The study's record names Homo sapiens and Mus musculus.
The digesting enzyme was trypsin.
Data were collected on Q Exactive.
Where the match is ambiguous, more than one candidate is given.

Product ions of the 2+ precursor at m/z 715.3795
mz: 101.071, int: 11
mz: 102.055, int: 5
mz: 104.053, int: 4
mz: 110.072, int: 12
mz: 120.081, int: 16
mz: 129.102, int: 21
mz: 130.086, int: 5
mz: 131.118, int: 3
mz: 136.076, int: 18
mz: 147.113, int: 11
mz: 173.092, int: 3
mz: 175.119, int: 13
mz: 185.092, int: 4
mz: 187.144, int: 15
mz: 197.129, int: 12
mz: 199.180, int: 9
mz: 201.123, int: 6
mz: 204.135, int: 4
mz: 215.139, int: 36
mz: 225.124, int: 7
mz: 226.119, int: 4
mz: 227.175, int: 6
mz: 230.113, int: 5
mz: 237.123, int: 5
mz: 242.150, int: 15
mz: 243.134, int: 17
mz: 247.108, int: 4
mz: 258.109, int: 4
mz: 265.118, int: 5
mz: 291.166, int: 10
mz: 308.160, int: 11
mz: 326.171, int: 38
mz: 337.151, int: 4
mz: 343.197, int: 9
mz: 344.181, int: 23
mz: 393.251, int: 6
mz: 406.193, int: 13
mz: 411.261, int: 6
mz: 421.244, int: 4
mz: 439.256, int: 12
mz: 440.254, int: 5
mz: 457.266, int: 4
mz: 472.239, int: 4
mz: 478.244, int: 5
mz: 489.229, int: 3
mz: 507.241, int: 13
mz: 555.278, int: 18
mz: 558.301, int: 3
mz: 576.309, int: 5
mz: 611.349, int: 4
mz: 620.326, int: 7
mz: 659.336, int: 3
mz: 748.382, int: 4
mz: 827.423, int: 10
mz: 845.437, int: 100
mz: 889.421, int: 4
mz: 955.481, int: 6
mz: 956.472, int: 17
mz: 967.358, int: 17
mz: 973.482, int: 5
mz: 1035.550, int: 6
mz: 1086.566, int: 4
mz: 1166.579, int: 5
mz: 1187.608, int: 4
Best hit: ELTLQPGALTN[Deamidated]SGK
Certainty: 99%
Modifications: deamidation on N11 | Elemental formula: C61H104N16O23 | Calculated monoisotopic mass: 1428.7460 Da | Share of listed intensity explained: 66% | Bond coverage: 11 of 13 | From protein: Sperm-associated antigen 5 (SPAG5, Q96R06) | Taxon: Homo sapiens
Ion assignments:
147.113,y1
204.135,y2
291.166,y3
406.193,y4
507.241,y5
620.326,y6
748.382,y8
845.437,y9
973.482,y10
1086.566,y11
243.134,b2
344.181,b3
457.266,b4
129.102,y1-H2O
130.086,y1-NH3
489.229,y5-H2O
827.423,y9-H2O
955.481,y10-H2O
956.472,y10-NH3
478.244,y10-H2O++
225.124,b2-H2O
326.171,b3-H2O
439.256,b4-H2O
102.055,a1
215.139,a2
226.119,internal QP
242.150,internal LQ
343.197,internal TLQ
555.278,internal PGALTN[Deamidated]
101.071,Q immonium